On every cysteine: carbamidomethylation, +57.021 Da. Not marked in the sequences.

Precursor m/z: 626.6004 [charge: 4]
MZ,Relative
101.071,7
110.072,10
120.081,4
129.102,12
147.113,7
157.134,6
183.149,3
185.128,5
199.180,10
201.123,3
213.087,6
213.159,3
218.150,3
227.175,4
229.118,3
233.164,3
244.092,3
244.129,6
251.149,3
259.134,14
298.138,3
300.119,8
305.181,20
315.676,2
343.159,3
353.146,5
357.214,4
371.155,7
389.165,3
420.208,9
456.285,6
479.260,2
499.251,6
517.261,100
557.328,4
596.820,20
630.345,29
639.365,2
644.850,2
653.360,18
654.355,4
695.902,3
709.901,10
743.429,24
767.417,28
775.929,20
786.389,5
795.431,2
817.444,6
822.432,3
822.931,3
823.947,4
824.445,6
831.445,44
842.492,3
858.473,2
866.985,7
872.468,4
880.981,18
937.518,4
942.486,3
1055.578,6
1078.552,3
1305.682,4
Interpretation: KDIVTNN(deam)GVIHLIDQVLIPDSAK [80%]; alternatively KDIVTN(deam)NGVIHLIDQVLIPDSAK [15%]
From protein: Periostin (POSTN, Q15063) | Location: 349-371 | Neutral mass: 2502.372 Da
Ions assigned (first sequence):
imm. Q	101.071
imm. H	110.072
y1-H2O	129.102
y1	147.113
internal LI-CO	199.180
y2-NH3	201.123
internal PD	213.087
internal IV	213.159
y2	218.150
internal LI	227.175
internal DI	229.118
internal DQ	244.092
b2	244.129
internal IH	251.149
y5^2+	259.134
internal PDS	300.119
y3	305.181
y6^2+	315.676
internal DQV	343.159
b3	357.214
internal PDSA	371.155
y4	420.208
b4	456.285
internal HLID	479.260
y5-H2O	499.251
y5	517.261
b5	557.328
b11^2+	596.820
y6	630.345
b12-NH3^2+	644.850
b12^2+	653.360
b13^2+	709.901
y7	743.429
b14^2+	767.417
b15-NH3^2+	822.931
b15^2+	831.445
y8	842.492
b16-NH3^2+	872.468
b16^2+	880.981
b17^2+	937.518
b9	942.486
b10	1055.578

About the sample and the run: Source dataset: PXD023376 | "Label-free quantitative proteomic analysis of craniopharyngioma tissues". This one is from Homo sapiens. Frozen tumor tissue digested with trypsin; label-free nanoLC-MS/MS on Ultimate 3000 RSLC with EASY-Spray C18 50 cm column coupled to Q Exactive Plus, data-dependent top-15 HCD acquisition. The sample: material: tumor tissue; clinical group: papillary craniopharyngioma. For digestion, trypsin was used. Instrument: Q Exactive Plus (fragmentation by HCD).